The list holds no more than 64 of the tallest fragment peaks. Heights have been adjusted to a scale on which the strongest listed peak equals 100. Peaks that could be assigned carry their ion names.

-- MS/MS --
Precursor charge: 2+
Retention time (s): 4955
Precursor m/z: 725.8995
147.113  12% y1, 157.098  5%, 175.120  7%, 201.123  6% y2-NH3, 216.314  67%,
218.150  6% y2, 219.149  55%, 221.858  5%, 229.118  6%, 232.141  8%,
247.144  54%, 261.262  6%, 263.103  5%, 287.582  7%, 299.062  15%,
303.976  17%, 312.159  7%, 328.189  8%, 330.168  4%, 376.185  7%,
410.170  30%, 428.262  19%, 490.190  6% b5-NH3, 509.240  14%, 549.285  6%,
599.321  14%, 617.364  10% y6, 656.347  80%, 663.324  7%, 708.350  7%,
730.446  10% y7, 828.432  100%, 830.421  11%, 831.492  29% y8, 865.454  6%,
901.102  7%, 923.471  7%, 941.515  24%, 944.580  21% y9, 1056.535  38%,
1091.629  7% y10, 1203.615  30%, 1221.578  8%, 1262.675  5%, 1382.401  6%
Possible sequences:
1. STGNFLTLSQAIAK (90%)
Mods: none
Molecular formula: C64H107N17O21
Mass error: +1.2 ppm
Share of listed intensity explained: 13%
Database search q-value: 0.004
Precursor neutral mass: 1449.784 Da
Order taken from the database: S1-N4, S9-I12
Apparently also in the isolation window: VFFDLTAGGNPVGR/2 at m/z 725.38, with 175.120: y1; 232.141: y2; 247.144: b2; 428.262: y4; 509.240: b4; 656.347: y7; 828.432: y9; 941.515: y10; 1203.615: y12

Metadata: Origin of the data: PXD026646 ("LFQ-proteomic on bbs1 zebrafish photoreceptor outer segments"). Organism of origin: Danio rerio. The sample: material: photoreceptor outer segments (retina); genotype: bbs1 knockout; time: adult, 5 months; extract: sucrose gradient enriched outer segments. Cleavage enzyme: trypsin. Spectra were recorded on Q Exactive HF using HCD fragmentation.